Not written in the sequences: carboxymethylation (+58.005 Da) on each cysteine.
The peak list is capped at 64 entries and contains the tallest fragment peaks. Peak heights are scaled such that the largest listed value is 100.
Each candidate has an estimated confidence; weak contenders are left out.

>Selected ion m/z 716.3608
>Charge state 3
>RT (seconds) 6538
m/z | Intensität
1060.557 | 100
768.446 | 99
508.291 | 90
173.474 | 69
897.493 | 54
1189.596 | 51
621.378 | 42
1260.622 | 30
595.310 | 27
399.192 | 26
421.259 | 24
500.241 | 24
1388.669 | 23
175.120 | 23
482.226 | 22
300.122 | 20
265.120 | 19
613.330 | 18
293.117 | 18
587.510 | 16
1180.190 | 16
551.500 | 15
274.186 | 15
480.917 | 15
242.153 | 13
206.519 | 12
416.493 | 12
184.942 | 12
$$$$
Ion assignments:
y1 +R	175.120
y2 +V	274.186
y3 +F	421.259
y4 +S	508.291
y5 +L	621.378
y6 +F	768.446
y7 +E	897.493
y8 +Y	1060.557
y9 +E	1189.596
y9(2+)	595.310
y10 +A	1260.622
b3-18	300.122
b4-18	399.192
b5-18	500.241
b6-18	613.330
internal-LQ	242.153
internal-EY-28	265.120
internal-EY	293.117
ID: ESTVTLQQAEYEFLSFVR (very strong)
Elemental formula: C97H147N23O32
Calculated mass: 2146.0582 Da
Share of listed intensity explained: 77%
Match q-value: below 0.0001
From protein: Oligoribonuclease, mitochondrial (Rexo2, Q9D8S4)
Location: 112-129
Species: Mus musculus
Order not fixed by the main ion series: E1-Q8

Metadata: Species of origin: Mus musculus. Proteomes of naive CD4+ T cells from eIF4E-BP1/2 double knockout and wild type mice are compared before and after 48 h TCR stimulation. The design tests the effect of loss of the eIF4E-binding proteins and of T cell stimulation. Recorded for this sample: material: CD4+ T cells. enzyme=trypsin. Acquisition instrument: Orbitrap Fusion.